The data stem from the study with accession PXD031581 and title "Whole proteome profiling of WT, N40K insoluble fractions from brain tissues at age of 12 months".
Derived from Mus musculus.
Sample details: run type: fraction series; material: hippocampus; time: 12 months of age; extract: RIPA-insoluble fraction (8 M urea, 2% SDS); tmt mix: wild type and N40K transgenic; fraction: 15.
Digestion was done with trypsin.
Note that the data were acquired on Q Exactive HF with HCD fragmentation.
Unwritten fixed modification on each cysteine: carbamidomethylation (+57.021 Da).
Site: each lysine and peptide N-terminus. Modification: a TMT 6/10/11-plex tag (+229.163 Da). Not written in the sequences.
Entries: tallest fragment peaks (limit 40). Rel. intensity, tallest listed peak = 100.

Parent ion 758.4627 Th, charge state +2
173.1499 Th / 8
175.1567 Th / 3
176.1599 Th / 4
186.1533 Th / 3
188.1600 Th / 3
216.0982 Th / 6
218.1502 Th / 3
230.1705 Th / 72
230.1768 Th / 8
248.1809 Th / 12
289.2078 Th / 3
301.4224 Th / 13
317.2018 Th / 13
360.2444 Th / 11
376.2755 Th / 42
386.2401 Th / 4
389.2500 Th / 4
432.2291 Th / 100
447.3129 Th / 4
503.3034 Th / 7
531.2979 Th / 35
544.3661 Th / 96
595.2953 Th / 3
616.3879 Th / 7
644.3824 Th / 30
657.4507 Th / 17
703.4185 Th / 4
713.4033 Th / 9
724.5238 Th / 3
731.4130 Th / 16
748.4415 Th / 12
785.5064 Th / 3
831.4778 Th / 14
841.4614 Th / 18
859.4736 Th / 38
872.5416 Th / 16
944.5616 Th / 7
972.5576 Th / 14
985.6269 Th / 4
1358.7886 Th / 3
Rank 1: SDVLSQLPAK, 99%
Error: +2.3 ppm | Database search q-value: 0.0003 | Species: Mus musculus
Peak annotations:
432.23  b2
544.37  y3
230.17  intact tag
376.28  y1
859.47  b6
531.30  b3
644.38  b4
841.46  b6-H2O
657.45  y4
731.41  b5
872.54  y6
972.56  b7
831.48  a6
317.20  b1
713.40  b5-H2O
503.30  a3
616.39  a4
944.56  a7
216.10  int. SQ
985.63  y7
447.31  y2
703.42  a5
289.21  a1
785.51  y5